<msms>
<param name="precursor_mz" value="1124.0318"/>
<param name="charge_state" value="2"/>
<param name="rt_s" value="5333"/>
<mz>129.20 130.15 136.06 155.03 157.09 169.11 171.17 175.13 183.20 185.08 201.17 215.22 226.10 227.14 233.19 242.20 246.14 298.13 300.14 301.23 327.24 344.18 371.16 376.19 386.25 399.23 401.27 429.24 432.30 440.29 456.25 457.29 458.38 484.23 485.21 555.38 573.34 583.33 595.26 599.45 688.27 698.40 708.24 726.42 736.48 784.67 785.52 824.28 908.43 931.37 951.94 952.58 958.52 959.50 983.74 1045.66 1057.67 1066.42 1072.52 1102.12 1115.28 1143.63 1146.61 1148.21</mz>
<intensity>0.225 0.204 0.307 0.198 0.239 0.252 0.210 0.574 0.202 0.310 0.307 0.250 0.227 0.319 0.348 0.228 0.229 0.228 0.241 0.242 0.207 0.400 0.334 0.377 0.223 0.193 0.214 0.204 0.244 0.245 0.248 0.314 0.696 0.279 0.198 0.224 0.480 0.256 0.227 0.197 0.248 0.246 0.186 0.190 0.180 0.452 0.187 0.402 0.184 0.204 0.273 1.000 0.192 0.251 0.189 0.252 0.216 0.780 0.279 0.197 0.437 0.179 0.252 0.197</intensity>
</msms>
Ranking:
* PYDGPAPQFSDLSAIDDSPVR - 99%
Modified residues: none
Chemical formula: C99H147N25O35
Theoretical neutral mass: 2246.0491 Da
Mass error: -0.0 ppm
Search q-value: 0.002
Taxon: Mycolicibacterium smegmatis
Precursor neutral mass: 2246.049 Da
Stretches of unproven order: P1-D3, G4-A6, Q8-D11, S13-I15, P19-V20
Annotated peaks:
136.06  immonium Y
157.09  y1-H2O
175.13  y1
233.19  a2
371.16  y3
376.19  b3
440.29  y4-H2O
458.38  y4
573.34  y5
583.33  b6-H2O
688.27  y6
698.40  b7
824.28  y15++
959.50  y9
1072.52  y10
1115.28  parent-H2O++

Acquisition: Sample origin: Mycolicibacterium smegmatis. Digestion: trypsin. Mass spectrometer: Orbitrap Fusion. The fragment scans are low resolution (about ±0.5 m/z).